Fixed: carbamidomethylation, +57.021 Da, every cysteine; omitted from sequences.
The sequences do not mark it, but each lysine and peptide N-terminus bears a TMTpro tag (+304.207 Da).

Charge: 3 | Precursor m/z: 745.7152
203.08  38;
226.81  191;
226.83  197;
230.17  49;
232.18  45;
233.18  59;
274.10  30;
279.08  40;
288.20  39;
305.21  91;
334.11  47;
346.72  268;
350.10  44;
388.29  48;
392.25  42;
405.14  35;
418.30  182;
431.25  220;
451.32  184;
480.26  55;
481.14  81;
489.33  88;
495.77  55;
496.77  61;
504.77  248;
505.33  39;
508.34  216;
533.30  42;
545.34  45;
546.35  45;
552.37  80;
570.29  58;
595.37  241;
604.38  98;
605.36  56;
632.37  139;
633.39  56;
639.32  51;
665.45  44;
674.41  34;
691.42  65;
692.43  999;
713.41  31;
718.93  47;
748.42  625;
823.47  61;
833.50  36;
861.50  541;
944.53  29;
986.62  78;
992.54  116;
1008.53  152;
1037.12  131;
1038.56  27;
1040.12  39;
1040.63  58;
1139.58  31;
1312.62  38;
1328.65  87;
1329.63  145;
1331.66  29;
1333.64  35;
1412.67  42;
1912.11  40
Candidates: {"IAGSDIM(ox)MSDAMPSGK": "60%", "IAGSDIMM(ox)SDAMPSGK": "40%"}
The peaks do not settle the modification site.
Measured neutral mass: 2234.124 Da
Fragment matches (top candidate):
y1 451.32
y2 508.34
y3 595.37
y4 692.43
y4^2 346.72
y5 823.47
b1 418.30
b2 489.33
b3 546.35
b4 633.39
b5 748.42
b6 861.50
b7 1008.53
b8 1139.58
b11 1412.67
y4-18 674.41
a6 833.50
int(AM) 203.08
int(SDA) 274.10
int(M(ox)M) 279.08
int(MSD) 334.11
int(MSDA) 405.14
int(M(ox)MSD) 481.14
whole tag 305.21

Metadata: Protein digestion was performed with trypsin. Spectra were acquired on Orbitrap Fusion Lumos.